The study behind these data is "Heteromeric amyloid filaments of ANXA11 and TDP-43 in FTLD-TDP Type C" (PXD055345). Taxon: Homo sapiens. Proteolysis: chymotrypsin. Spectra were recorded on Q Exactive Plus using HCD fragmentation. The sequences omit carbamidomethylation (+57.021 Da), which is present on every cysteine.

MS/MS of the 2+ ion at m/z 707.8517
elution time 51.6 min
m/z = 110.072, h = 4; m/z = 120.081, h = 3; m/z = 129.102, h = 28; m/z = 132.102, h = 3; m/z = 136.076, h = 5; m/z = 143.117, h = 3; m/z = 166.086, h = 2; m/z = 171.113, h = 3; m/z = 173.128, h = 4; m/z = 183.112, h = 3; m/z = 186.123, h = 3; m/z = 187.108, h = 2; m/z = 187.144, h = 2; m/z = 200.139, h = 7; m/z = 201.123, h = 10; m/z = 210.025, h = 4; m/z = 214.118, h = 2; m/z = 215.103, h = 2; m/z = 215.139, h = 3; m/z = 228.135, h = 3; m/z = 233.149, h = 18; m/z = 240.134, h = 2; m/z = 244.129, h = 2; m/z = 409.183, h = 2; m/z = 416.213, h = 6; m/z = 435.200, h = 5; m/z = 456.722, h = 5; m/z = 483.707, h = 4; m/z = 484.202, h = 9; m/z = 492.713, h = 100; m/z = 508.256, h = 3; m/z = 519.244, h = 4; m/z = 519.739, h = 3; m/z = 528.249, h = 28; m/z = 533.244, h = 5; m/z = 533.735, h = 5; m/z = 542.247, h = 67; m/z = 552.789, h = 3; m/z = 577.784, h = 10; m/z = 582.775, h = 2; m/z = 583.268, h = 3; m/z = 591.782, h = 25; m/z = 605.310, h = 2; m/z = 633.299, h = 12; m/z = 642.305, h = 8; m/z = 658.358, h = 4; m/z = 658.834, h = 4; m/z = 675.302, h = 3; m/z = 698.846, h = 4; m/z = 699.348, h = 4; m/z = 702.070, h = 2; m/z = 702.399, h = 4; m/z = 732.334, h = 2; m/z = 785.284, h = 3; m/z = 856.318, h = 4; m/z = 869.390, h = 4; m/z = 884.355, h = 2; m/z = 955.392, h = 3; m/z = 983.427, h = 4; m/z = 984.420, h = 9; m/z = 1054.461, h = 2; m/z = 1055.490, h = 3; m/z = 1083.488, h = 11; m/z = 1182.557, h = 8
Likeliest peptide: KATDCVGHDVVTL
Confidence in the match: 0.99
Alternatives: none
Calculated monoisotopic mass: 1413.6922 Da | Precursor error: -2.4 ppm | Explained intensity: 70% | Bond coverage: 8 of 12 | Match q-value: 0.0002 | Protein: Hexokinase-1 (HK1, P19367) | Position in protein: 624-636
Fragment annotation:
m/z = 110.072, h = 4, ann = imm. H; m/z = 120.081, h = 3, ann = unassigned; m/z = 129.102, h = 28, ann = unassigned; m/z = 132.102, h = 3, ann = y1; m/z = 136.076, h = 5, ann = unassigned; m/z = 143.117, h = 3, ann = unassigned; m/z = 166.086, h = 2, ann = unassigned; m/z = 171.113, h = 3, ann = unassigned; m/z = 173.128, h = 4, ann = internal VT-CO; m/z = 183.112, h = 3, ann = b2-NH3; m/z = 186.123, h = 3, ann = unassigned; m/z = 187.108, h = 2, ann = internal DV-CO; m/z = 187.144, h = 2, ann = unassigned; m/z = 200.139, h = 7, ann = b2; m/z = 201.123, h = 10, ann = internal VT; m/z = 210.025, h = 4, ann = unassigned; m/z = 214.118, h = 2, ann = unassigned; m/z = 215.103, h = 2, ann = internal DV; m/z = 215.139, h = 3, ann = y2-H2O; m/z = 228.135, h = 3, ann = unassigned; m/z = 233.149, h = 18, ann = y2; m/z = 240.134, h = 2, ann = unassigned; m/z = 244.129, h = 2, ann = unassigned; m/z = 409.183, h = 2, ann = internal VGHD; m/z = 416.213, h = 6, ann = b4; m/z = 435.200, h = 5, ann = b8 2+; m/z = 456.722, h = 5, ann = unassigned; m/z = 483.707, h = 4, ann = b9-H2O 2+; m/z = 484.202, h = 9, ann = b9-NH3 2+; m/z = 492.713, h = 100, ann = b9 2+; m/z = 508.256, h = 3, ann = unassigned; m/z = 519.244, h = 4, ann = unassigned; m/z = 519.739, h = 3, ann = unassigned; m/z = 528.249, h = 28, ann = unassigned; m/z = 533.244, h = 5, ann = b10-H2O 2+; m/z = 533.735, h = 5, ann = b10-NH3 2+; m/z = 542.247, h = 67, ann = b10 2+; m/z = 552.789, h = 3, ann = unassigned; m/z = 577.784, h = 10, ann = unassigned; m/z = 582.775, h = 2, ann = b11-H2O 2+; m/z = 583.268, h = 3, ann = b11-NH3 2+; m/z = 591.782, h = 25, ann = b11 2+; m/z = 605.310, h = 2, ann = unassigned; m/z = 633.299, h = 12, ann = b12-H2O 2+; m/z = 642.305, h = 8, ann = b12 2+; m/z = 658.358, h = 4, ann = unassigned; m/z = 658.834, h = 4, ann = unassigned; m/z = 675.302, h = 3, ann = unassigned; m/z = 698.846, h = 4, ann = p-H2O 2+; m/z = 699.348, h = 4, ann = p-H2O 2+ isotope; m/z = 702.070, h = 2, ann = unassigned; m/z = 702.399, h = 4, ann = unassigned; m/z = 732.334, h = 2, ann = b7; m/z = 785.284, h = 3, ann = unassigned; m/z = 856.318, h = 4, ann = unassigned; m/z = 869.390, h = 4, ann = b8; m/z = 884.355, h = 2, ann = unassigned; m/z = 955.392, h = 3, ann = unassigned; m/z = 983.427, h = 4, ann = unassigned; m/z = 984.420, h = 9, ann = b9; m/z = 1054.461, h = 2, ann = unassigned; m/z = 1055.490, h = 3, ann = a10; m/z = 1083.488, h = 11, ann = b10; m/z = 1182.557, h = 8, ann = b11